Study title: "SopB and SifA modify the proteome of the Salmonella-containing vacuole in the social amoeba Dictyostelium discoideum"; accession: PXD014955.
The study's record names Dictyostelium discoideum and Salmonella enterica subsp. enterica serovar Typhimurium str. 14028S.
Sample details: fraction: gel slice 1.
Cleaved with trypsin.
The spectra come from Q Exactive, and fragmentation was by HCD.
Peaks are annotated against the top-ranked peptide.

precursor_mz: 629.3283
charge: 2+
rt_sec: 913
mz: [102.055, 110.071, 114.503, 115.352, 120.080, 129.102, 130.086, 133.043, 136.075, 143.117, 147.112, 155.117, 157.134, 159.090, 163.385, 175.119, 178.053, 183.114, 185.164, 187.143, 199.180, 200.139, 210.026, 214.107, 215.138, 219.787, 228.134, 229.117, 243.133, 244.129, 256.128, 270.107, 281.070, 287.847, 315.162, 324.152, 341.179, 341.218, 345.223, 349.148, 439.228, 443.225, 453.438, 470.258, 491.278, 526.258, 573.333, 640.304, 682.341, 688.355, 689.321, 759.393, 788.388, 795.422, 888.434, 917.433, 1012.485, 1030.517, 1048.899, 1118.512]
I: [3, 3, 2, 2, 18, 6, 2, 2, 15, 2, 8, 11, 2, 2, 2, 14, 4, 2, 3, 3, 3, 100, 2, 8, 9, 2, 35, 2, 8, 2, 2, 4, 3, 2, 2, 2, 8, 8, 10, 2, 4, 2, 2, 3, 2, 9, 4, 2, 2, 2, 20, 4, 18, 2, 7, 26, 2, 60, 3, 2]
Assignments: 200.139 is a(2) | 1030.517 is y(8) | 228.134 is b(2) | 917.433 is y(7) | 689.321 is y(5) | 788.388 is y(6) | 136.075 is Imm-Y | 175.119 is y(1) | 215.138 is internal LE-28 | 526.258 is y(4) | 341.218 is b(3) | 243.133 is internal LE | 439.228 is y(3) | 470.258 is b(4) | 102.055 is Imm-E | 229.117 is internal EV
Peptide: (cam)-GILEVYSTYR
Probability: 65%